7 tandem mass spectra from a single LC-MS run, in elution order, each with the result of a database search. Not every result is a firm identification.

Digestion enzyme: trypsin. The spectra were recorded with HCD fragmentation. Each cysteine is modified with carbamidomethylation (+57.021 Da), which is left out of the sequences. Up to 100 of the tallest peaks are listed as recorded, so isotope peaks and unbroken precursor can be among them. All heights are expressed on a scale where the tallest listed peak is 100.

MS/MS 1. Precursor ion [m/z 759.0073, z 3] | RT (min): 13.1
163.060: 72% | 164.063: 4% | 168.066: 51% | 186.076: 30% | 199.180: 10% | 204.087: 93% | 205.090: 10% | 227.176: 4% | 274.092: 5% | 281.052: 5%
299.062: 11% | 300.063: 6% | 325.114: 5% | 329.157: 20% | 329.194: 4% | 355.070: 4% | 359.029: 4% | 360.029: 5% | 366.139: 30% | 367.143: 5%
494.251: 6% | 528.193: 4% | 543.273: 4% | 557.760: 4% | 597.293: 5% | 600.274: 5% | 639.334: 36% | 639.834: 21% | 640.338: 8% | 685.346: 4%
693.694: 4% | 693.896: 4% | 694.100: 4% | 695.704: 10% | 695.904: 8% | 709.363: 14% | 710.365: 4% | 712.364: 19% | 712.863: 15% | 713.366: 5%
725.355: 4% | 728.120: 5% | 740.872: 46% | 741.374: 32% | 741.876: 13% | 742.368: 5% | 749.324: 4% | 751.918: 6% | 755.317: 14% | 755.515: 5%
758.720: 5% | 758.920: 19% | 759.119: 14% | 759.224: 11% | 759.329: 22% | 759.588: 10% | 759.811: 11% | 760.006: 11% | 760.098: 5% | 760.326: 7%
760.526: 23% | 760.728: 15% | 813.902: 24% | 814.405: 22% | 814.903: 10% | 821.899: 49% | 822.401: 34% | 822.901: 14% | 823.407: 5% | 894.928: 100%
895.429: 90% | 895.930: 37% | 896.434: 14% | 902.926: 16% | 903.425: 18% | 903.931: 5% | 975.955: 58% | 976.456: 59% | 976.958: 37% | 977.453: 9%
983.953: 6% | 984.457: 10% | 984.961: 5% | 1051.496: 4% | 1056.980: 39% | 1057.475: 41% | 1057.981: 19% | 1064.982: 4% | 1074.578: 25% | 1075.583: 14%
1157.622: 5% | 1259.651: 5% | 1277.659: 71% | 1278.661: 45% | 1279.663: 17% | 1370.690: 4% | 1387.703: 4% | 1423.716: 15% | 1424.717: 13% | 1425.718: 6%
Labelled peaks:
227.176,b2
199.180,a2
168.066,HexNAc-2H2O
186.076,HexNAc-H2O
204.087,HexNAc
366.139,HexHexNAc
494.251,Y2^3
528.193,Hex2HexNAc
639.334,Y1^2
712.364,Y1+Fuc^2
740.872,Y2^2
813.902,Y2+Fuc^2
821.899,Y3^2
902.926,Y4^2
983.953,Y5^2
1074.578,Y0
1277.659,Y1
1423.716,Y1+Fuc
205.090,HexNAc M+1
367.143,HexHexNAc M+1
639.834,Y1^2 M+1
640.338,Y1^2 M+2
712.863,Y1+Fuc^2 M+1
713.366,Y1+Fuc^2 M+2
741.374,Y2^2 M+1
741.876,Y2^2 M+2
814.405,Y2+Fuc^2 M+1
814.903,Y2+Fuc^2 M+2
822.401,Y3^2 M+1
822.901,Y3^2 M+2
823.407,Y3^2 M+3
903.425,Y4^2 M+1
903.931,Y4^2 M+2
984.457,Y5^2 M+1
984.961,Y5^2 M+2
1075.583,Y0 M+1
1278.661,Y1 M+1
1279.663,Y1 M+2
1424.717,Y1+Fuc M+1
1425.718,Y1+Fuc M+2
Sequences that fit:
1. LIDNN(HexNAc2Hex4Fuc1)KTEK: probable
Mods: an N-glycan of composition HexNAc2Hex4Fuc1 on N5
Molecular formula: C91H155N15O51
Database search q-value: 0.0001
Order not fixed by the main ion series: D3-K9

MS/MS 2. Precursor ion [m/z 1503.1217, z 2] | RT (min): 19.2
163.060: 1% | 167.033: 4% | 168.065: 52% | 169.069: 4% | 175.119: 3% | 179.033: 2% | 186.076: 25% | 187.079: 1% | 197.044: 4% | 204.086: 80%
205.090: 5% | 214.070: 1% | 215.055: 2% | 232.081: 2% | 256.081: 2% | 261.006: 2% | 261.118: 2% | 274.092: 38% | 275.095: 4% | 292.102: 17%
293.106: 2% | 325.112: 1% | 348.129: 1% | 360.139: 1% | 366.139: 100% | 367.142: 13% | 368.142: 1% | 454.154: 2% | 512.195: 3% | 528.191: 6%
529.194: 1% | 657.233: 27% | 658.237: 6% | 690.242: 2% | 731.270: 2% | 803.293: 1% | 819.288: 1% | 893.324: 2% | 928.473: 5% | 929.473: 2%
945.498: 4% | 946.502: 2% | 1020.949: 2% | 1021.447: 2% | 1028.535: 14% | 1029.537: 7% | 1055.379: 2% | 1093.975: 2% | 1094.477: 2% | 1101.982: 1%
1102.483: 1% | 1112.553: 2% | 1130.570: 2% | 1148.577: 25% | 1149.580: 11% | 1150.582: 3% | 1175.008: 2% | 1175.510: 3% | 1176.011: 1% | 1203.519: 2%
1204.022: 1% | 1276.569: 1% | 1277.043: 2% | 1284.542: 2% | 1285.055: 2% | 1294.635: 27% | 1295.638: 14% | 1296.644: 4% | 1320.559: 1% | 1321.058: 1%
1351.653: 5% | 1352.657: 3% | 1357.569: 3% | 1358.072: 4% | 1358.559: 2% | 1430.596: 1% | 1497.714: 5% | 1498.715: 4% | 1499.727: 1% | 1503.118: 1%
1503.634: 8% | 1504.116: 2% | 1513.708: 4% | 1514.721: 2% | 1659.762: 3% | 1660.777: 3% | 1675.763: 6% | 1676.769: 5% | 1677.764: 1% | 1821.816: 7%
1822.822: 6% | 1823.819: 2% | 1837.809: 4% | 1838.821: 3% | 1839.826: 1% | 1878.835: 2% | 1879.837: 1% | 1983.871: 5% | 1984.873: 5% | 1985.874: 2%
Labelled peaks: -
Sequences that fit: no reliable match

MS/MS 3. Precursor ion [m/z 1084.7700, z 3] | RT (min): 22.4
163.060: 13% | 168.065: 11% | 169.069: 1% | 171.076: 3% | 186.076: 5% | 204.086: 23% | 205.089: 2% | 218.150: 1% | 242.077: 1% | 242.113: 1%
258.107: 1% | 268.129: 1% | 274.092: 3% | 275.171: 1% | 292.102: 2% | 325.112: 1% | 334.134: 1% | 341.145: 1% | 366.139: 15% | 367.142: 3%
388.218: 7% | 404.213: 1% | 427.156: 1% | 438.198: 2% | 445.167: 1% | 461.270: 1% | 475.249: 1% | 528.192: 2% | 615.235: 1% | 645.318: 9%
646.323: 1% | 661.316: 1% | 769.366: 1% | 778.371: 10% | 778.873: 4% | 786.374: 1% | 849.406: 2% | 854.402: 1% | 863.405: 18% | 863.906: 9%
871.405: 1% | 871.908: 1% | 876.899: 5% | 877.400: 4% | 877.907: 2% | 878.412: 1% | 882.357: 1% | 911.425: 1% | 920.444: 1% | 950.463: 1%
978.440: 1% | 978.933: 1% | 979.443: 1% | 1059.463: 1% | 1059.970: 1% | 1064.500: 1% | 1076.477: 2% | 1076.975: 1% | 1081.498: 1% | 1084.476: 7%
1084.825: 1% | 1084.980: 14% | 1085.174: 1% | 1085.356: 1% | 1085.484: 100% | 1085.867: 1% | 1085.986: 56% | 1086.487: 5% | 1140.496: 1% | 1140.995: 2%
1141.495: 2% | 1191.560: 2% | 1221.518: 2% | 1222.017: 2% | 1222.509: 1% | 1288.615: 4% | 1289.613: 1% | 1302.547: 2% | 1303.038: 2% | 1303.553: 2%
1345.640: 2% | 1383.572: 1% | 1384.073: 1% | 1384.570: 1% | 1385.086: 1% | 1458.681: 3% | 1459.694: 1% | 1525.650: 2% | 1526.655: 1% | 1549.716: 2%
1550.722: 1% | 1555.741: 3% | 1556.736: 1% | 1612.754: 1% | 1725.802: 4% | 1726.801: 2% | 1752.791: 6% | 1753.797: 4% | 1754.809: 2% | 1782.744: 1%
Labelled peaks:
275.171,y2
461.270,y4
950.463,y8
1064.500,y9
1288.615,y12-17
168.065,HexNAc-2H2O
186.076,HexNAc-H2O
204.086,HexNAc
366.139,HexHexNAc
528.192,Hex2HexNAc
876.899,Y1^2
978.440,Y2^2
1059.463,Y3^2
1140.496,Y4^2
1221.518,Y5^2
1549.716,Y0
1752.791,Y1
258.107,internal DAA
169.069,HexNAc-2H2O M+1
205.089,HexNAc M+1
367.142,HexHexNAc M+1
877.400,Y1^2 M+1
877.907,Y1^2 M+2
878.412,Y1^2 M+3
978.933,Y2^2 M+1
979.443,Y2^2 M+2
1059.970,Y3^2 M+1
1140.995,Y4^2 M+1
1141.495,Y4^2 M+2
1222.017,Y5^2 M+1
1222.509,Y5^2 M+2
1289.613,y12-17 M+1
1550.722,Y0 M+1
1753.797,Y1 M+1
1754.809,Y1 M+2
Sequences that fit:
1. EDAAVNCTDISVQK, glycosylated (about 1703 Da of glycan, composition uncertain): probable

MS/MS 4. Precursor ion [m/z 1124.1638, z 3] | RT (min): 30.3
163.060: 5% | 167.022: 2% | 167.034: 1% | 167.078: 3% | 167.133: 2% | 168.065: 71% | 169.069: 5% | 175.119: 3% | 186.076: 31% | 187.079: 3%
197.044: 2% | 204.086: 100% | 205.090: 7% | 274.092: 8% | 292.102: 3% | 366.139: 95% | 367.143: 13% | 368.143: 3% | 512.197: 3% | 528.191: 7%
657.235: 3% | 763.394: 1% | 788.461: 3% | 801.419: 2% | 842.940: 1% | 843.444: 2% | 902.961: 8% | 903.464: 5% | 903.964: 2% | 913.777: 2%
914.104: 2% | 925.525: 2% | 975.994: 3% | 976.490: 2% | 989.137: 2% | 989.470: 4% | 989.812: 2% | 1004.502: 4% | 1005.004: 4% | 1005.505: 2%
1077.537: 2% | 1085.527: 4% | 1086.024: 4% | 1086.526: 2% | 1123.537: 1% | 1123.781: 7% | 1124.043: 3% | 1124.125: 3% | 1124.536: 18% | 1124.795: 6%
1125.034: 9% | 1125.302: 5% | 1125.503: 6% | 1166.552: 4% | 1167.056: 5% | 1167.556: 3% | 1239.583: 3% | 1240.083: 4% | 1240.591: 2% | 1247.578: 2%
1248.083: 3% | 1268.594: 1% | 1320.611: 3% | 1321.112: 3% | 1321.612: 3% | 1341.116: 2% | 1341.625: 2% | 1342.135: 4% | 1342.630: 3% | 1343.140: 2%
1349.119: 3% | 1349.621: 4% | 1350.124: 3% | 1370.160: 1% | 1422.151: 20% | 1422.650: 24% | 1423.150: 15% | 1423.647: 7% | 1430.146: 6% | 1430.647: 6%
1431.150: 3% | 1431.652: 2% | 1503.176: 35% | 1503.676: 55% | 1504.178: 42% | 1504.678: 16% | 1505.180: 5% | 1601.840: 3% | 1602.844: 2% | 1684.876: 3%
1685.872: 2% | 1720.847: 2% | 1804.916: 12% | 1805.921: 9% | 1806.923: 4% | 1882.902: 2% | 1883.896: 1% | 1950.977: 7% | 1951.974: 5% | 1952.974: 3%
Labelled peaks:
175.119,y1
788.461,y7
925.525,y8
168.065,HexNAc-2H2O
186.076,HexNAc-H2O
204.086,HexNAc
366.139,HexHexNAc
512.197,HexHexNAcFuc
528.191,Hex2HexNAc
801.419,Y0^2
902.961,Y1^2
975.994,Y1+Fuc^2
1004.502,Y2^2
1077.537,Y2+Fuc^2
1085.527,Y3^2
1166.552,Y4^2
1247.578,Y5^2
1601.840,Y0
1804.916,Y1
1950.977,Y1+Fuc
169.069,HexNAc-2H2O M+1
187.079,HexNAc-H2O M+1
205.090,HexNAc M+1
367.143,HexHexNAc M+1
368.143,HexHexNAc M+2
903.464,Y1^2 M+1
903.964,Y1^2 M+2
976.490,Y1+Fuc^2 M+1
1005.004,Y2^2 M+1
1005.505,Y2^2 M+2
1086.024,Y3^2 M+1
1086.526,Y3^2 M+2
1167.056,Y4^2 M+1
1167.556,Y4^2 M+2
1248.083,Y5^2 M+1
1602.844,Y0 M+1
1805.921,Y1 M+1
1806.923,Y1 M+2
1951.974,Y1+Fuc M+1
1952.974,Y1+Fuc M+2
Sequences that fit:
1. SFNQSLHSLTQAIR, glycosylated (about 1769 Da of glycan, composition uncertain): probable

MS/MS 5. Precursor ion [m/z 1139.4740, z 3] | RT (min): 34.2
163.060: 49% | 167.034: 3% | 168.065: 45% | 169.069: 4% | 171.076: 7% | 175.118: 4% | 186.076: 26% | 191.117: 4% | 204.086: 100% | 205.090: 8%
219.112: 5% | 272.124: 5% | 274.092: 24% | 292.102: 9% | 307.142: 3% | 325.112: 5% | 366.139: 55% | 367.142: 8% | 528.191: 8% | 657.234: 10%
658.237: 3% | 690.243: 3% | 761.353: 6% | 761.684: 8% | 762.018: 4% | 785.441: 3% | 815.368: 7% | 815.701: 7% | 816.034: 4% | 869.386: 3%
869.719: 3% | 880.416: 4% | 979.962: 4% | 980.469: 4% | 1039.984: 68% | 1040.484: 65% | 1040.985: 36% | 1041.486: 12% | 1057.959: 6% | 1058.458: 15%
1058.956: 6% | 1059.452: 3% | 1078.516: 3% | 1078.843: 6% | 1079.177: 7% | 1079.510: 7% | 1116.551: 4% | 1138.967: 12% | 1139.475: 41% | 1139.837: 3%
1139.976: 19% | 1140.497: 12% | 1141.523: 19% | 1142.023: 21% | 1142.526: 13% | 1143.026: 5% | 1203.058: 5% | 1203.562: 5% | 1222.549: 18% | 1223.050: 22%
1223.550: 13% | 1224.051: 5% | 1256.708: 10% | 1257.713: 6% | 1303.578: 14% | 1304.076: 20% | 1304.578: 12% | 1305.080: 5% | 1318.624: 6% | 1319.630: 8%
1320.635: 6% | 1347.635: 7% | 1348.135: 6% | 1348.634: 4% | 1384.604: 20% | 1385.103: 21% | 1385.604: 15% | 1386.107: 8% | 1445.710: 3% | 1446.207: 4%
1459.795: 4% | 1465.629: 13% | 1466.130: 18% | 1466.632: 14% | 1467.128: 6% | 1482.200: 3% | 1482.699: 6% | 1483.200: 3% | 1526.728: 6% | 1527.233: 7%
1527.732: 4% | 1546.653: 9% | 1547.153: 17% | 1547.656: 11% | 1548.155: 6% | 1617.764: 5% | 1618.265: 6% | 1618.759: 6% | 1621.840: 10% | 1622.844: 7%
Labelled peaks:
175.118,y1
219.112,b2
191.117,a2
168.065,HexNAc-2H2O
186.076,HexNAc-H2O
204.086,HexNAc
366.139,HexHexNAc
528.191,Hex2HexNAc
761.353,Y2^3
815.368,Y3^3
869.386,Y4^3
1039.984,Y1^2
1141.523,Y2^2
1222.549,Y3^2
1303.578,Y4^2
1384.604,Y5^2
1139.475,prec^3
272.124,internal AEA
169.069,HexNAc-2H2O M+1
205.090,HexNAc M+1
367.142,HexHexNAc M+1
761.684,Y2^3 M+1
762.018,Y2^3 M+2
815.701,Y3^3 M+1
816.034,Y3^3 M+2
869.719,Y4^3 M+1
1040.484,Y1^2 M+1
1040.985,Y1^2 M+2
1041.486,Y1^2 M+3
1142.023,Y2^2 M+1
1142.526,Y2^2 M+2
1143.026,Y2^2 M+3
1223.050,Y3^2 M+1
1223.550,Y3^2 M+2
1224.051,Y3^2 M+3
1304.076,Y4^2 M+1
1304.578,Y4^2 M+2
1305.080,Y4^2 M+3
1385.103,Y5^2 M+1
1385.604,Y5^2 M+2
1386.107,Y5^2 M+3
Sequences that fit:
1. FAEAACDVVHVMLNGSR with an N-glycan of about 1541 Da, composition not settled: probable

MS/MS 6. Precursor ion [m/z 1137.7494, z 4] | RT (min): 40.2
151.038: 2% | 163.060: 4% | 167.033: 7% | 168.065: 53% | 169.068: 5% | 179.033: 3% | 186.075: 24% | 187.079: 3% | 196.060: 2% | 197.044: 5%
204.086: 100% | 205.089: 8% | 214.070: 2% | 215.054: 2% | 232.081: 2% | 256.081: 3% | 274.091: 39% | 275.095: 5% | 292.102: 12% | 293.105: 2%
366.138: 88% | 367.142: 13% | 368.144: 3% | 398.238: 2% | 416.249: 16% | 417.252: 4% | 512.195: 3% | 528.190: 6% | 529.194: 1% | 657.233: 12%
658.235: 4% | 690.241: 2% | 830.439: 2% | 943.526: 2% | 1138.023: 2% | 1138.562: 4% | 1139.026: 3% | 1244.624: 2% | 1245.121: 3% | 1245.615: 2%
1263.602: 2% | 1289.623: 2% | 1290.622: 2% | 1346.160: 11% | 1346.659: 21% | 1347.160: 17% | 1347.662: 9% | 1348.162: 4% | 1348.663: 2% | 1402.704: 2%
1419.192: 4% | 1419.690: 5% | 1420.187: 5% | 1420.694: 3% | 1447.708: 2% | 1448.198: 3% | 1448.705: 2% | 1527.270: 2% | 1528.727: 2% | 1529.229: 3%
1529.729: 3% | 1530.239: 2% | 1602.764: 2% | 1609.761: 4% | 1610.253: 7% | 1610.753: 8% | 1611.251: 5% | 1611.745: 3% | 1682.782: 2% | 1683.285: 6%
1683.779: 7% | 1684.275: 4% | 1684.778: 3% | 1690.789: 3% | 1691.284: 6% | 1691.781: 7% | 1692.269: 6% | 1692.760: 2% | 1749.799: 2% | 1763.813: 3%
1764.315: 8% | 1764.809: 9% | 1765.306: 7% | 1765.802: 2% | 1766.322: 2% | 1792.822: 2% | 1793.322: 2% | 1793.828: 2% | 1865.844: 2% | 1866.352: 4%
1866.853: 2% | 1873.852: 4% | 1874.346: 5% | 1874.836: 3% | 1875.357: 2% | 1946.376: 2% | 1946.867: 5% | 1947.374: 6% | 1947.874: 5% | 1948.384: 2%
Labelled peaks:
416.249,y4
830.439,b8
943.526,b9
1289.623,b12
1402.704,b13
398.238,y4-18
168.065,HexNAc-2H2O
186.075,HexNAc-H2O
204.086,HexNAc
274.091,NeuAc-H2O
292.102,NeuAc
366.138,HexHexNAc
512.195,HexHexNAcFuc
528.190,Hex2HexNAc
657.233,HexHexNAcNeuAc
1244.624,Y0^2
1346.160,Y1^2
1419.192,Y1+Fuc^2
1447.708,Y2^2
1528.727,Y3^2
1609.761,Y4^2
1690.789,Y5^2
169.068,HexNAc-2H2O M+1
187.079,HexNAc-H2O M+1
205.089,HexNAc M+1
275.095,NeuAc-H2O M+1
293.105,NeuAc M+1
367.142,HexHexNAc M+1
368.144,HexHexNAc M+2
417.252,y4 M+1
529.194,Hex2HexNAc M+1
658.235,HexHexNAcNeuAc M+1
1245.121,Y0^2 M+1
1245.615,Y0^2 M+2
1290.622,b12 M+1
1346.659,Y1^2 M+1
1347.160,Y1^2 M+2
1347.662,Y1^2 M+3
1419.690,Y1+Fuc^2 M+1
1420.187,Y1+Fuc^2 M+2
1420.694,Y1+Fuc^2 M+3
1448.198,Y2^2 M+1
1448.705,Y2^2 M+2
1529.229,Y3^2 M+1
1529.729,Y3^2 M+2
1530.239,Y3^2 M+3
1610.253,Y4^2 M+1
1610.753,Y4^2 M+2
1611.251,Y4^2 M+3
1691.284,Y5^2 M+1
1691.781,Y5^2 M+2
1692.269,Y5^2 M+3
Sequences that fit:
1. GPYTLQGLLGCELGPDN(HexNAc4Hex5Fuc1NeuAc1)TSVPTAK: probable
Mods: an N-glycan of composition HexNAc4Hex5Fuc1NeuAc1 on N17
Molecular formula: C187H303N33O94S
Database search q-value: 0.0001
Order not fixed by the main ion series: G1-L8, G10-E12, G14-V20, P21-K24

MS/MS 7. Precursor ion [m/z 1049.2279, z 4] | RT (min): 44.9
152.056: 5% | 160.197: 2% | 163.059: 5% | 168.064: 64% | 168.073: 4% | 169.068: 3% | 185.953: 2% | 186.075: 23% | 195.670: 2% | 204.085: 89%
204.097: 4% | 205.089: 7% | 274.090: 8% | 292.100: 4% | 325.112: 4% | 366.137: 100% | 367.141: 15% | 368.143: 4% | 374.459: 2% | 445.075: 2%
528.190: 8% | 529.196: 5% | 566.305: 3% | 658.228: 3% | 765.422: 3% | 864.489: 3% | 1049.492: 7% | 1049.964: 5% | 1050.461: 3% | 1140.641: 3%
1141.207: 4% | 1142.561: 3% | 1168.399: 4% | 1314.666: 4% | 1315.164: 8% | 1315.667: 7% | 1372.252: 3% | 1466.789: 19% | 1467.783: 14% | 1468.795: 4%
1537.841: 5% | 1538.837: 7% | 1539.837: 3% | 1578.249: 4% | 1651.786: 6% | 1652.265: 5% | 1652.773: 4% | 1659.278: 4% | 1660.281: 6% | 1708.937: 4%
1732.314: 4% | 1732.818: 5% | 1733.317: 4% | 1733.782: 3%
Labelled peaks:
765.422,y7
864.489,y8
1140.641,y10
1466.789,y14
1537.841,y15
168.064,HexNAc-2H2O
186.075,HexNAc-H2O
204.085,HexNAc
366.137,HexHexNAc
528.190,Hex2HexNAc
1314.666,Y1^2
1578.249,Y4^2
1659.278,Y5^2
169.068,HexNAc-2H2O M+1
205.089,HexNAc M+1
367.141,HexHexNAc M+1
368.143,HexHexNAc M+2
529.196,Hex2HexNAc M+1
1315.164,Y1^2 M+1
1315.667,Y1^2 M+2
1467.783,y14 M+1
1468.795,y14 M+2
1538.837,y15 M+1
1539.837,y15 M+2
Sequences that fit:
1. NCTTLQGLAPGTAYLVTVTAAFR carrying about 1769 Da of N-glycan of unsettled composition: probable